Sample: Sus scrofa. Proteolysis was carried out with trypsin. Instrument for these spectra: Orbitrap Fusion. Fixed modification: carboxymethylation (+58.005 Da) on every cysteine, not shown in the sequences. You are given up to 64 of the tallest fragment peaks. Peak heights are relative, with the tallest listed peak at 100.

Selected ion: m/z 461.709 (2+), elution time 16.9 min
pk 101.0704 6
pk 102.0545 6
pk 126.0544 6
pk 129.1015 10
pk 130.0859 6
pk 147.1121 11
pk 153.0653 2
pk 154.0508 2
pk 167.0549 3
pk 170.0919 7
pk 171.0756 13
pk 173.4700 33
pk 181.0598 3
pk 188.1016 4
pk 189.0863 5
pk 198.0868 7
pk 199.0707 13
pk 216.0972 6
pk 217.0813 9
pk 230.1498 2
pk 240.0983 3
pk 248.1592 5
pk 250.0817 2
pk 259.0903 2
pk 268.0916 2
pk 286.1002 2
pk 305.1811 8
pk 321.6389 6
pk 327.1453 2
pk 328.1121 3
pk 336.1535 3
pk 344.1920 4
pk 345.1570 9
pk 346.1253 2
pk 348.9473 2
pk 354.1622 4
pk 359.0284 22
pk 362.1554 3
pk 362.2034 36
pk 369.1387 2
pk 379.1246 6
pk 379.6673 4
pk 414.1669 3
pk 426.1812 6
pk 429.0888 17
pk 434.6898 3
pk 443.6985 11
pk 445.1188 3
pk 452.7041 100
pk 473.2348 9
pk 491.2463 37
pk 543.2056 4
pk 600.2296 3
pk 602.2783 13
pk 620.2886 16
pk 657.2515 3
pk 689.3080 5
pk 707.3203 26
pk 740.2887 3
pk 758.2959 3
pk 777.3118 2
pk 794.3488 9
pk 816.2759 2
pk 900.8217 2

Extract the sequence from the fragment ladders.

Precursor m/z 461.709 at 2+ works out to 921.403 Da neutral mass.

Beginning at water plus a proton (19.018), read the y ions from the C-terminus:
y1 147.1121: +128.0943 = K
y2 248.1592: +101.0471 = T
y3 305.1811: +57.0219 = G
y4 362.2034: +57.0223 = G
y5 491.2463: +129.0429 = E
y6 620.2886: +129.0423 = E
y7 707.3203: +87.0317 = S
y8 794.3488: +87.0285 = S
Gap from the last y ion to MH+: 128.06 = Q

The matched peptide is QSSEEGGTK, calculated mass 921.404 Da.

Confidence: 0.99
Ions assigned: {"a1": 101.0704, "E immonium": 102.0545, "y1-H2O": 129.1015, "y1-NH3": 130.0859, "y1": 147.1121, "a2": 188.1016, "int(SE-CO)": 189.0863, "b2-H2O": 198.0868, "b2-NH3": 199.0707, "b2": 216.0972, "int(SE)": 217.0813, "y2-H2O": 230.1498, "y2": 248.1592, "int(EE)": 259.0903, "b3-NH3": 286.1002, "y3": 305.1811, "int(SEE-H2O)": 328.1121, "y4-H2O": 344.1920, "y7-H2O^2+": 345.1570, "int(SEE)": 346.1253, "y7^2+": 354.1622, "y4": 362.2034, "b4-H2O": 414.1669, "p-H2O^2+": 452.7041, "y5-H2O": 473.2348, "y5": 491.2463, "b5-H2O": 543.2056, "b6-H2O": 600.2296, "y6-H2O": 602.2783, "y6": 620.2886, "b7-H2O": 657.2515, "y7-H2O": 689.3080, "y7": 707.3203, "b8-H2O": 758.2959, "y8": 794.3488}